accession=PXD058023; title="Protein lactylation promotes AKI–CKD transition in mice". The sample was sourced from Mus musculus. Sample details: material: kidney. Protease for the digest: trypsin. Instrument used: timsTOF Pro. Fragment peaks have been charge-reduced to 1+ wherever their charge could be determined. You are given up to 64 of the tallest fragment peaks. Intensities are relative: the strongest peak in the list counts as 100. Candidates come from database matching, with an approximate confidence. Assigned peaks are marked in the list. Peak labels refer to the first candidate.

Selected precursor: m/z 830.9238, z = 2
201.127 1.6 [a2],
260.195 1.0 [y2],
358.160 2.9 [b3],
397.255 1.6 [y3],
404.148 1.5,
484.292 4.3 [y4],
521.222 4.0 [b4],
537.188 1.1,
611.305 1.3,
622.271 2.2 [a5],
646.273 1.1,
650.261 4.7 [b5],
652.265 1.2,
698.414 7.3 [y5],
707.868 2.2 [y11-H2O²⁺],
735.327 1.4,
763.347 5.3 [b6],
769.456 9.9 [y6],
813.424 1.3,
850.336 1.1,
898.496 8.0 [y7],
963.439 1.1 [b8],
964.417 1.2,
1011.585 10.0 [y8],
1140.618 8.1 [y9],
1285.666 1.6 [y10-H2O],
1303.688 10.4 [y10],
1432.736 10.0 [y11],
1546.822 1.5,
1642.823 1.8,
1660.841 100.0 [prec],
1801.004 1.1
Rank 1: DLEYELEAK[hydroxyisobutyryl]SHLK
ID confidence: 0.90
Theoretical neutral mass: 1659.8356 Da
Explained intensity: 93%
Cleavages seen: 10 of 12
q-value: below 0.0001
Protein: Cingulin-like protein 1 (Cgnl1, Q6AW69)
Protein positions: 1040-1052
Protein's organism: Mus musculus
Precursor neutral mass: 1659.833 Da
Residues the ladder does not order: D1-L2, L12-K13